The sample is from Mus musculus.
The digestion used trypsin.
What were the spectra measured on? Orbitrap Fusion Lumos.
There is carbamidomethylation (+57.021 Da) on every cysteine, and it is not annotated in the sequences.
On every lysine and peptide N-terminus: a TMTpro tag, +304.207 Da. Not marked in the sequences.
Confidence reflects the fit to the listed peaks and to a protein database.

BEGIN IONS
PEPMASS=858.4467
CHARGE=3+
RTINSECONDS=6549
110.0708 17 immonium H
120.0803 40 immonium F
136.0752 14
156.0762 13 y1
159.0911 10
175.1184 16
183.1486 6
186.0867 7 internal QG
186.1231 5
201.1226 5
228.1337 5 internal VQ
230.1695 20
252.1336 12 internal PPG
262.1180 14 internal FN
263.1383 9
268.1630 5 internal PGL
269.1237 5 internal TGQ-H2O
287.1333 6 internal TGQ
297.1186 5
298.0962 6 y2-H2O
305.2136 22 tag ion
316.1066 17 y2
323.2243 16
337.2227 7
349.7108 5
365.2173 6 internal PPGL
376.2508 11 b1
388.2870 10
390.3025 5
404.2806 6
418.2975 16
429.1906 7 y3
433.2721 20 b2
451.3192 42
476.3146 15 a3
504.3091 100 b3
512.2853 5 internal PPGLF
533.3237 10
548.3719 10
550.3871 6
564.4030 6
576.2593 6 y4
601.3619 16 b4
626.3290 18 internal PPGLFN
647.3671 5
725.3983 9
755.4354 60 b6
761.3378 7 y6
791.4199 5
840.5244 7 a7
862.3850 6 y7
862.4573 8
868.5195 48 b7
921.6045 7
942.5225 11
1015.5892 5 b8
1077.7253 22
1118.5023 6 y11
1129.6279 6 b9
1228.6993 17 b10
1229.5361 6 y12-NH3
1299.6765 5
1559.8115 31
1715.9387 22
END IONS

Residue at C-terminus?
Histidine, written H.

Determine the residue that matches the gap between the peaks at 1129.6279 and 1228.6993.
The separation is 99.0714, consistent with valine (V) at residue mass 99.0684.

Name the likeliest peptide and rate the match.
AGAPPGLFNVVQGGAATGQFLCH (0.99)

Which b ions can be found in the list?
b1, b2, b3, b4, b6, b7, b8, b9 and b10.

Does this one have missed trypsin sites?
No.